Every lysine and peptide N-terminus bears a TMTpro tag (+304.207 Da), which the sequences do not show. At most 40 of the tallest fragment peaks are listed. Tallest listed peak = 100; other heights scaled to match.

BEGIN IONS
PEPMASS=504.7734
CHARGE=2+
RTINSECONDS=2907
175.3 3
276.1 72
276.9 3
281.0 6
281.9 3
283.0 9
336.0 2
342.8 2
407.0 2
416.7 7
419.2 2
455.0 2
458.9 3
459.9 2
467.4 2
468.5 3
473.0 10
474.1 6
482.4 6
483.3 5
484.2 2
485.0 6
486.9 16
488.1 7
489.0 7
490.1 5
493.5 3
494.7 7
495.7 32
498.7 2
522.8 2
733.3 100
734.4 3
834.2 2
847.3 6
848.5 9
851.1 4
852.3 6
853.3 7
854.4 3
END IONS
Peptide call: NAAGDTR, 75%
Identified fragments: 276.1 [y2]; 419.2 [b1]; 733.3 [b5]; 834.2 [b6]; 473.0 [b2-NH3]; 495.7 [p-H2O++]; 734.4 [b5 isotope]

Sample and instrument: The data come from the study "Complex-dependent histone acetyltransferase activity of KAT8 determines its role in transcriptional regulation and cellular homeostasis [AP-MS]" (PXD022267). Sample organism: Homo sapiens. Experimental condition: strain: THP-1; material: cells, anti-FLAG immunoprecipitate; treatment: anti-FLAG pull-down; mixed bait: parental, FLAG-KANSL2, FLAG-KANSL3, FLAG-KAT8. Digestion was done with trypsin. MS instrument: Orbitrap Fusion Lumos | fragmentation: CID. Fragments were measured at unit resolution, so match them within 0.5 m/z.